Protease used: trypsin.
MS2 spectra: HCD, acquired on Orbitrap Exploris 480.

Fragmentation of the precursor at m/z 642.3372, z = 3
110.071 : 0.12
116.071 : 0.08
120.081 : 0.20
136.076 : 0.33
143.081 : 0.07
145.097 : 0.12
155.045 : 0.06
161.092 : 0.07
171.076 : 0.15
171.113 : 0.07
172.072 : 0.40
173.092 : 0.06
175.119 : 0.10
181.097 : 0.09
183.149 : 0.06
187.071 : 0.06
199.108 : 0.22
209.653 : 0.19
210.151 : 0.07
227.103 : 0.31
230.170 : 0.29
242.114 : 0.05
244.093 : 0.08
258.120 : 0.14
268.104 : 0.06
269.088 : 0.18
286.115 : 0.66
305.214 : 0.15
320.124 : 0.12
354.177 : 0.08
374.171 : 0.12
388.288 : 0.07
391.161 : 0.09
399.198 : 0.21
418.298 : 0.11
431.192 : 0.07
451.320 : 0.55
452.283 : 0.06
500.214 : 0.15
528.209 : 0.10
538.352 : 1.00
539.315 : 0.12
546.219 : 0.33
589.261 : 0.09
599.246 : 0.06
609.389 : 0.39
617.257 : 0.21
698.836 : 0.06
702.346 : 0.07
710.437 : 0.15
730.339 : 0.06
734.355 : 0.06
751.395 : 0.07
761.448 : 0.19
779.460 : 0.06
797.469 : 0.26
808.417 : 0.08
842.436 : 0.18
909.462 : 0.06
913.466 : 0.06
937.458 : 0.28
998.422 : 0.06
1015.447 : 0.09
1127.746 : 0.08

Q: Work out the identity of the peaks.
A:
* 451.320 = y1
* 538.352 = y2
* 609.389 = y3
* 710.437 = y4
* 797.469 = y5
* 172.072 = b2
* 286.115 = b3
* 399.198 = b4
* 1015.447 = b10
* 779.460 = y5-H2O
* 155.045 = b2-NH3
* 268.104 = b3-H2O
* 269.088 = b3-NH3
* 998.422 = b10-NH3
* 258.120 = a3
* 145.097 = internal TA-CO
* 173.092 = internal TA
* 187.071 = internal DA
* 199.108 = internal PE-CO
* 227.103 = internal PE
* 244.093 = internal GDA
* 320.124 = internal FGD
* 374.171 = internal PEF
* 391.161 = internal FGDA
* 431.192 = internal PEFG
* 546.219 = internal PEFGD
* 617.257 = internal PEFGDA
* 120.081 = immonium F
* 305.214 = intact tag

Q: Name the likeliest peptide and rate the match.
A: NGNLPEFGDAISTASK[TMTpro]
How sure: 0.99

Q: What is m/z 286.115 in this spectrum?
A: Ion b3 is the peak at m/z 286.115: the first 3 residues (NGN), charge 1+.

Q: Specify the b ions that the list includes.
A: b2, b3, b4 and b10.

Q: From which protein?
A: Talin-1 (TLN1, Q9Y490), residues 1416 to 1431.